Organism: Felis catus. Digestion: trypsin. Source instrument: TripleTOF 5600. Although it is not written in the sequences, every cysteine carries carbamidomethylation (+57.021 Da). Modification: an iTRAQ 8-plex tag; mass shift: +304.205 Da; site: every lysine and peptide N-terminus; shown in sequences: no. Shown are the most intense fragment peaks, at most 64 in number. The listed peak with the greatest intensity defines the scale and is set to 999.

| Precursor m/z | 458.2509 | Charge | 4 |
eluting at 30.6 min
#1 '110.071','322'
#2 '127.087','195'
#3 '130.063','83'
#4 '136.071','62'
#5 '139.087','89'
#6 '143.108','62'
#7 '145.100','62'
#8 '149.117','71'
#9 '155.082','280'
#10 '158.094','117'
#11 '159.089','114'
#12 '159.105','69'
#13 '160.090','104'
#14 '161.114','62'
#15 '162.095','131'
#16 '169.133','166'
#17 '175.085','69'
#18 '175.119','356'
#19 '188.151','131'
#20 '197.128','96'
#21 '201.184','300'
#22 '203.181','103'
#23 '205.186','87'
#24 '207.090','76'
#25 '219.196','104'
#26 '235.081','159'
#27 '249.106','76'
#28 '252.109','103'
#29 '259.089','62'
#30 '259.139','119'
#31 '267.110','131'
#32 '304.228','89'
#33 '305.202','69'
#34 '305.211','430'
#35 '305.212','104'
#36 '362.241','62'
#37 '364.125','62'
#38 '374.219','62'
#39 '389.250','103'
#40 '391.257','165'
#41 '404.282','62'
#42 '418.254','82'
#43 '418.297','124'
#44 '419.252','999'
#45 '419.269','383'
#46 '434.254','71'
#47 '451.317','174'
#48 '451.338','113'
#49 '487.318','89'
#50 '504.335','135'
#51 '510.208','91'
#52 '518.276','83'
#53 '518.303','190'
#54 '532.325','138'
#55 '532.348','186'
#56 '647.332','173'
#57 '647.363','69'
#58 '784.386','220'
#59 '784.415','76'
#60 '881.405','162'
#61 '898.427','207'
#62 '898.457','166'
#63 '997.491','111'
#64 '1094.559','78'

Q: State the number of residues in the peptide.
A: Residues: 13.

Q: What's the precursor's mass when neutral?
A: The expression (m/z − 1.00728) × 4 evaluates to 1828.974 Da.

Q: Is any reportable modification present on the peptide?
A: Nope.

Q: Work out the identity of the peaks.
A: y1 at 175.119; y3 at 389.250; y4 at 518.303; y5 at 647.332; y6 at 784.386; y7 at 898.427; y8 at 997.491; y9 at 1094.559; b1 at 419.252; b2 at 532.348; y1-NH3 at 158.094; y2-NH3 at 259.139; y7-NH3 at 881.405; a1 at 391.257; a2 at 504.335; Imm-H at 110.071; tag ion at 305.211

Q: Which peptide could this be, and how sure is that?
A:
1) NLFGPVNHEELTR: very strong

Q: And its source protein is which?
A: Cyclin-dependent kinase inhibitor 1B (CDKN1B, O19001), residues 31 to 43.

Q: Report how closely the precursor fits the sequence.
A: Against the calculated m/z of 458.2507, the error is +0.4 ppm.

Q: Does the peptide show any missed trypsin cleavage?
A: No missed cleavages.